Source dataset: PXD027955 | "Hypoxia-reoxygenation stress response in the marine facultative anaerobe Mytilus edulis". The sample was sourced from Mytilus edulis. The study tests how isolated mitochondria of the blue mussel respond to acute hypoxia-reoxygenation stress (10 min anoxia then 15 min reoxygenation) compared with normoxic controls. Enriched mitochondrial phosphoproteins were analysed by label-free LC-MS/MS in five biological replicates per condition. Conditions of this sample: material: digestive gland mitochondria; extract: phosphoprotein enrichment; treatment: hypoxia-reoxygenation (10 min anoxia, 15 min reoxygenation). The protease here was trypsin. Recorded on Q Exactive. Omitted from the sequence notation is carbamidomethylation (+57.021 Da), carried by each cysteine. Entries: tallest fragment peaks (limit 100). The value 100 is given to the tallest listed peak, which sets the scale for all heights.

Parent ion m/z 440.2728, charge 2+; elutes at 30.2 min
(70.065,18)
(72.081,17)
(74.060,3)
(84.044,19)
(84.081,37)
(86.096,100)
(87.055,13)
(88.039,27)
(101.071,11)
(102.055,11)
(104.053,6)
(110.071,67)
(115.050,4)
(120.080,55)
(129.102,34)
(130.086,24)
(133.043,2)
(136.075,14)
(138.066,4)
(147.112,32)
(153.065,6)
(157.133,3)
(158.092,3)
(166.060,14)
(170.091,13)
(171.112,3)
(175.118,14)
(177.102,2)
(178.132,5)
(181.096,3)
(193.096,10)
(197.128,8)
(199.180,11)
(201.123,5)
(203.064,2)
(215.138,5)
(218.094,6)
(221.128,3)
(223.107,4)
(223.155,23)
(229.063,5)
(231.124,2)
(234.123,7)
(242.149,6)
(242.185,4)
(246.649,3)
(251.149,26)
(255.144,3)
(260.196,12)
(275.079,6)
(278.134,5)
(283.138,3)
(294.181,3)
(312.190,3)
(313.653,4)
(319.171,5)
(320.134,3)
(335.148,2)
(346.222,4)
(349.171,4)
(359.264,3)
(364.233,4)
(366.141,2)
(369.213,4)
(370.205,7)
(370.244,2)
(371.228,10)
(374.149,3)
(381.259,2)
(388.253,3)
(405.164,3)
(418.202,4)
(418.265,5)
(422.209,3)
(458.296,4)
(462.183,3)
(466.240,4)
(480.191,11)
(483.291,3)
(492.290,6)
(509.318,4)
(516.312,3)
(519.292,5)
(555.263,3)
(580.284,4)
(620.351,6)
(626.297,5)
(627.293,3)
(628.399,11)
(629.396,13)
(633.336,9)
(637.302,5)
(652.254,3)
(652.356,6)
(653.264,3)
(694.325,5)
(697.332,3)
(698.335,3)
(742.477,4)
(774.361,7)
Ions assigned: imm(L/I) = 86.096, imm(H) = 110.071, imm(K-17) = 84.081, y1-18 = 129.102, y1 = 147.112, b2 = 251.149, y1-17 = 130.086, a2 = 223.155, imm(Q-17) = 84.044, y5 = 629.396, y2 = 260.196, imm(Q) = 101.071, y3-17 = 371.228, LQQ internal = 370.205, b4 = 492.290, b5 = 620.351, y6 = 742.477, b3-18 = 346.222, b3 = 364.233, y2-18 = 242.185, b4^2+ = 246.649, y4 = 516.312, LLQQ internal = 483.291, y3 = 388.253, y3-18 = 370.244
Match: HLLQQLK (high)
Modified residues: none; Molecular formula: C40H70N12O10; Calculated monoisotopic mass: 878.5338 Da; Bond coverage: 6 of 6; Organism: Mytilus edulis; Neutral mass: 878.531 Da; Stretches of unproven order: none
Another precursor seems to contribute: KHEAFESDLAAHQDR, charge 4, m/z 439.21; its peaks: y1 = 175.118, y3 = 418.202, b4 = 466.240, y4 = 555.263, y5 = 626.297, y6 = 697.332